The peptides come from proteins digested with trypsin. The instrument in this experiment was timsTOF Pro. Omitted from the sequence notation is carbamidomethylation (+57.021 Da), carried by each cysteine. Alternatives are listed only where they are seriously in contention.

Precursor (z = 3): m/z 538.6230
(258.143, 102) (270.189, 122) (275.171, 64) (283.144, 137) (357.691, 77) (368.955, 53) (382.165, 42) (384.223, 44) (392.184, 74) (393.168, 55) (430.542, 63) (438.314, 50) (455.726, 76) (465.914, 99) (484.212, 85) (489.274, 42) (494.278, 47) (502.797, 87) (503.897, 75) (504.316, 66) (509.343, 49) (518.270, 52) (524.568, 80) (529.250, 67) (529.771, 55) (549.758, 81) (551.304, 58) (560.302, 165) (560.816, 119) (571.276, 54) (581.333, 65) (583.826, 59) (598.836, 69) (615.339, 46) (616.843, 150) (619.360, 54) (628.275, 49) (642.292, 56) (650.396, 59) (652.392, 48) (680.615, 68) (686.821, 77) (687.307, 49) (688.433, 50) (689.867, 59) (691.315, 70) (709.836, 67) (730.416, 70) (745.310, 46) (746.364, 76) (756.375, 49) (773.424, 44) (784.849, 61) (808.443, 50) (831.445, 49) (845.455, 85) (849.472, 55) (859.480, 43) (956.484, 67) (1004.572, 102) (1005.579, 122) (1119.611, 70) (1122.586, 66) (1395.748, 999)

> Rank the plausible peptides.
AFYLDPEKYLVQK - confident, 99%

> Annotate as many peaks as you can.
258.143 [y2-NH3+], 275.171 [y2+], 392.184 [int(YLD)], 494.278 [y8-NH3++], 502.797 [y8++], 504.316 [int(KYLV)], 551.304 [y9-H2O++], 560.302 [y9++], 616.843 [y10++], 650.396 [y5+], 689.867 [y11-NH3++], 730.416 [int(PEKYLV)], 1004.572 [y8+], 1005.579 [y8+ 13C], 1119.611 [y9+], 1395.748 [y11+]